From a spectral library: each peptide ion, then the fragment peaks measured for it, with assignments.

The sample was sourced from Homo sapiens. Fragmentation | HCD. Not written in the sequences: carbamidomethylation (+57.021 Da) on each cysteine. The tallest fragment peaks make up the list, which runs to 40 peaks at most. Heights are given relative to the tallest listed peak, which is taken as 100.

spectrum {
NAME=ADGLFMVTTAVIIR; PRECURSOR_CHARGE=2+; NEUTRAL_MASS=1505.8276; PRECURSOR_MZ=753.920
|peak_mz|I|Annotation|
|-----|-----|-----|
|773.488|100|y7+|
|872.556|76|y8+|
|1003.596|71|y9+|
|244.093|58|b3+|
|1150.665|48|y10+|
|329.182|36|a4+|
|311.171|36||
|672.441|30|y6+|
|120.081|29|Imm-F|
|175.119|23|y1+|
|571.393|20|y5+|
|187.071|20|b2+|
|173.128|19|VT-CO internal|
|286.139|17|DGL internal|
|401.286|14|y3+|
|500.354|12|y4+|
|136.076|12||
|318.180|12|GLF internal|
|203.119|11||
|240.134|10||
|346.139|10||
|279.116|10|FM internal|
|406.192|10||
|143.118|9||
|251.121|9|FM-CO internal|
|357.175|9|b4+|
|201.123|9|VT internal|
|288.204|9|y2+|
|319.189|8||
|476.252|8||
|459.224|8||
|519.282|7||
|312.156|7||
|129.102|7||
|334.139|7||
|395.194|7||
|339.166|7|b4-H2O+|
|431.228|7||
|703.394|7||
|433.208|7|DGLF internal|
}
Certainty: near certain